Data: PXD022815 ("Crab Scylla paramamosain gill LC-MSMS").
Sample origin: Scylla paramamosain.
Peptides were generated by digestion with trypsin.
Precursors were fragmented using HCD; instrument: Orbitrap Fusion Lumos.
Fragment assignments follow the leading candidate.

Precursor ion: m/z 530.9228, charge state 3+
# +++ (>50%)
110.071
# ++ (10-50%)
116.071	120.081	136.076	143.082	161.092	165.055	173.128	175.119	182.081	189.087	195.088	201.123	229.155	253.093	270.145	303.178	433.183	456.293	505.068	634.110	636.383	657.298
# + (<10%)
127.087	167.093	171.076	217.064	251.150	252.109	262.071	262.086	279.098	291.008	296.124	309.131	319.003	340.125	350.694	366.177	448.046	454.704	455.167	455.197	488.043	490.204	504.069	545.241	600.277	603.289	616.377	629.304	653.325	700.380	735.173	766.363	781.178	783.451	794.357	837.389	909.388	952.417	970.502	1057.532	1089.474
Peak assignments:
182.081: y1+ +Y
296.124: y2+ +N
433.183: y3+ +H
490.204: y4+ +G
603.289: y5+ +L
837.389: y7+ +SF
952.417: y8+ +D
1089.474: y9+ +H
545.241: y9++
189.087: b2+ +TS
279.098: y2-NH3+
171.076: b2-H2O+
161.092: a2+
167.093: int(GH-CO)
173.128: int(SL-CO)
195.088: int(GH)
201.123: int(SL)
251.150: int(IH)
252.109: int(HN)
253.093: int(HD)
309.131: int(GHN)
340.125: int(HDS)
366.177: int(IHD)
110.071: Imm-H
120.081: Imm-F
136.076: Imm-Y
Proposed sequence: TSSLIHDSFLGHNY [very strong, 99%]
Molecular formula: C71H103N19O23
Calculated mass: 1589.7474 Da
Precursor mass error: -0.5 ppm
Intensity explained: 54%
Protein match: C-type lectin domain-containing protein (O3P69_014646, A0AAW0TXA8)
Position in protein: 121-134
Measured neutral mass: 1589.747 Da
Termini: one end was not made by the enzyme
Order not shown by the fragments: T1-S2, S3-I5, S8-F9